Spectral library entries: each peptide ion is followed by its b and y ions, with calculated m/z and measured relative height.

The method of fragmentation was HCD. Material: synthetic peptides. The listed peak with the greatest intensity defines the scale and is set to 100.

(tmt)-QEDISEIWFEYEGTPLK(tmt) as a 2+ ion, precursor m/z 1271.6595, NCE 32
358.229  20 [b1]
376.276  51 [y1]
487.271  14 [b2]
489.360  5 [y2]
586.413  100 [y3]
602.298  71 [b3]
687.460  9 [y4]
715.382  22 [b4]
744.482  31 [y5]
802.414  16 [b5]
873.524  10 [y6]
931.457  56 [b6]
1028.527  1 [y15^2]
1036.588  15 [y7]
1044.541  48 [b7]
1165.630  10 [y8]
1230.620  15 [b8]
1312.699  10 [y9]
1377.689  8 [b9]
1498.778  10 [y10]
1506.731  8 [b10]
1611.862  2 [y11]
1669.795  2 [b11]
1798.837  3 [b12]
1827.937  2 [y13]
1956.906  1 [b14]

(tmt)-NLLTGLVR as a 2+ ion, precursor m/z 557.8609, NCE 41
175.119  100 [y1]
274.187  6 [y2]
344.213  45 [b1]
386.258  2 [y7^2]
387.271  4 [y3]
444.293  11 [y4]
457.297  54 [b2]
545.341  14 [y5]
570.381  32 [b3]
658.425  17 [y6]
671.429  18 [b4]
728.450  89 [b5]
771.509  17 [y7]
841.534  34 [b6]

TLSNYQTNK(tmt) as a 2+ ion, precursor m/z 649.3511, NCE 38
215.139  37 [b2]
302.171  8 [b3]
376.276  31 [y1]
490.319  57 [y2]
579.277  8 [b5]
591.366  100 [y3]
719.425  69 [y4]
882.488  29 [y5]
996.531  10 [y6]
1083.563  19 [y7]

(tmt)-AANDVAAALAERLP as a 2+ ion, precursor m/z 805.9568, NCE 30
301.207  33 [b1]
372.244  17 [b2]
385.256  17 [y3]
601.314  67 [b4]
691.883  100 [b12^2]
700.383  17 [b5]
748.425  67 [b13^2]
771.420  17 [b6]
911.531  17 [y9]
913.494  17 [b8]
1010.599  50 [y10]